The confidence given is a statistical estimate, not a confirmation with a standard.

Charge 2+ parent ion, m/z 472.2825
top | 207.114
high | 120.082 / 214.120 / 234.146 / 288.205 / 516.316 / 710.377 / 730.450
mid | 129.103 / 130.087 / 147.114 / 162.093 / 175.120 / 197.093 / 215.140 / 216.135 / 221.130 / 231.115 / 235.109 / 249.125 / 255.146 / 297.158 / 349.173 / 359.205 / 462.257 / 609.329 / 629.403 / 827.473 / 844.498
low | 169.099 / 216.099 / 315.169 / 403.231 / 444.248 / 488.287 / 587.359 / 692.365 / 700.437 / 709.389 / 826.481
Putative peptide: VNTILDLR (prob. 50%); else VNTLLDLR (prob. 50%)
Explained peaks for the first candidate: 175.120 (y1), 197.093 (b2-NH3), 214.120 (b2), 288.205 (y2), 297.158 (b3-H2O), 315.169 (b3), 403.231 (y3), 516.316 (y4), 629.403 (y5), 730.450 (y6), 826.481 (y7-H2O), 827.473 (y7-NH3), 844.498 (y7)

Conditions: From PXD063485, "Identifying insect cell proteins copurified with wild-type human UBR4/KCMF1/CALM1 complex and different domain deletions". Sampled organism(s): Trichoplusia ni. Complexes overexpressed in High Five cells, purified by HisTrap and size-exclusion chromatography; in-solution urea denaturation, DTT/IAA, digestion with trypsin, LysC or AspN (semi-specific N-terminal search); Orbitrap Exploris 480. Recorded for this sample: strain: High Five cells; material: purified recombinant human UBR4/KCMF1/CALM1 complex with copurified insect proteins; extract: HisTrap affinity and size-exclusion purification. Protease used: trypsin. The instrument in this experiment was Orbitrap Exploris 480; ions were fragmented by HCD.